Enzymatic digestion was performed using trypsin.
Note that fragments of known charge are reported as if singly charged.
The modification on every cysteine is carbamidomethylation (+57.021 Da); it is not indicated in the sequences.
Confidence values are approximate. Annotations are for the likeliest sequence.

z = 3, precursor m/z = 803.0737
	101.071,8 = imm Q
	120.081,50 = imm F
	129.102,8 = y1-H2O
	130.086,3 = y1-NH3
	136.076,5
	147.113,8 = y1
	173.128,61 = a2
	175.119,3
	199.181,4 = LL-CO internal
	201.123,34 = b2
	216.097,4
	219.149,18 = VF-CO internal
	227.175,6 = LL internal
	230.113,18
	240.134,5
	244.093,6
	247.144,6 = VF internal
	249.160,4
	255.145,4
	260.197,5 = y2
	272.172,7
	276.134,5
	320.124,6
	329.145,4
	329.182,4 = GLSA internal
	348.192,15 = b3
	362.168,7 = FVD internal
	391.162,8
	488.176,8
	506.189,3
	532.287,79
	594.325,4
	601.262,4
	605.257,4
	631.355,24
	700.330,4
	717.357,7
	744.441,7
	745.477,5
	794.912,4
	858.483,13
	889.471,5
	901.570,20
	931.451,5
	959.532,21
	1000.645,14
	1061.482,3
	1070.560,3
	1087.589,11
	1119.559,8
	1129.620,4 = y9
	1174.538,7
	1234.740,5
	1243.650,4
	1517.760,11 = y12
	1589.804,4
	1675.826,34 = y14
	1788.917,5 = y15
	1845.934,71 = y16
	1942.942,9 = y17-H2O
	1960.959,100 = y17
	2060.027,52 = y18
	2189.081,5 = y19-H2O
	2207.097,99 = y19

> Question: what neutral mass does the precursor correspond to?
The expression (m/z − 1.00728) × 3 evaluates to 2406.199 Da.

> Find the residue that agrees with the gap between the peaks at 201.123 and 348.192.
Measured gap 147.069 versus residue mass 147.068: a match to phenylalanine (F).

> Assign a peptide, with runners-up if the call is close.
TVFVDGLSASWDEDRVQELLK
Match probability: 99%
Runners-up: none close

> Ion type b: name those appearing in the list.
b2 and b3.

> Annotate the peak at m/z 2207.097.
m/z 2207.097 corresponds to y19, i.e. the last 19 residues (FVDGLSASWDEDRVQELLK), charge 1+.

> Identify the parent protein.
Heterogeneous nuclear ribonucleoprotein R-like isoform X1 (LOC104231744, A0A1U7X9H0, Nicotiana sylvestris), residues 386 to 406 (not unique: other genes encoding it, 2).